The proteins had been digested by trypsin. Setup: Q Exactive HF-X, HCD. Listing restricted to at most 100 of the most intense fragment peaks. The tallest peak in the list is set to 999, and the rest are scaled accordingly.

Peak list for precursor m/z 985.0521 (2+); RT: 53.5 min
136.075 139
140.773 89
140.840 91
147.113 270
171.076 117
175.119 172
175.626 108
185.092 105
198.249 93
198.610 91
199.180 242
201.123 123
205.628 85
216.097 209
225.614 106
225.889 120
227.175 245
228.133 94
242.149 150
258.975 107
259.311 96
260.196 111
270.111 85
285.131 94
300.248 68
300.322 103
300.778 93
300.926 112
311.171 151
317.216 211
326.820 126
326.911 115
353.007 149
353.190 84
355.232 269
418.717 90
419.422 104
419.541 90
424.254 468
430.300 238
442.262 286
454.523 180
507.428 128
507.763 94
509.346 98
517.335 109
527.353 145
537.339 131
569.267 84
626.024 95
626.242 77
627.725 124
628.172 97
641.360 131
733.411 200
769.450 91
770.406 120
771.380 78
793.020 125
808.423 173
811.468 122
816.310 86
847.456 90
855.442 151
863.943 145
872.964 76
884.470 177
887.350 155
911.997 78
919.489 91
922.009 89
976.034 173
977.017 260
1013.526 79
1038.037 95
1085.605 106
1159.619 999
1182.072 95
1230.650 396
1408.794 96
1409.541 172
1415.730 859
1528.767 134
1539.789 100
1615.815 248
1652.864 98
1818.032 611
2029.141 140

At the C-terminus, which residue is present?
K, that is, lysine.

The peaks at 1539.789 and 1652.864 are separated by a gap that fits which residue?
The separation is 113.075, consistent with leucine or isoleucine (L/I) at residue mass 113.084.

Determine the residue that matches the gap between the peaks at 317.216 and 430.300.
A residue mass of 113.084, that of leucine or isoleucine (L/I), matches the observed gap of 113.084.

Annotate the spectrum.
147.11 y1 | 199.18 a2 | 227.18 b2 | 260.20 y2 | 317.22 y3 | 430.30 y4 | 641.36 b5 | 769.45 b6 | 770.41 b13^2 | 855.44 b15^2 | 884.47 b7 | 912.00 b16^2 | 919.49 y16-H2O^2 | 976.03 prec-H2O^2 | 1013.53 b8 | 1085.61 y10 | 1539.79 b13 | 1652.86 b14

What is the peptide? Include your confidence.
LLREEKDELGEQVLGLK
Conf.: almost certain, 99%
Alternative assignments: none close

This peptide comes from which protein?
E3 ubiquitin-protein ligase BRE1B (RNF40, O75150), residues 802 to 818.

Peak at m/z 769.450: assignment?
The ion observed at m/z 769.450 is b6. It represents the first 6 residues (LLREEK), charge 1+.

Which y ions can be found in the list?
y1, y2, y3, y4 and y10.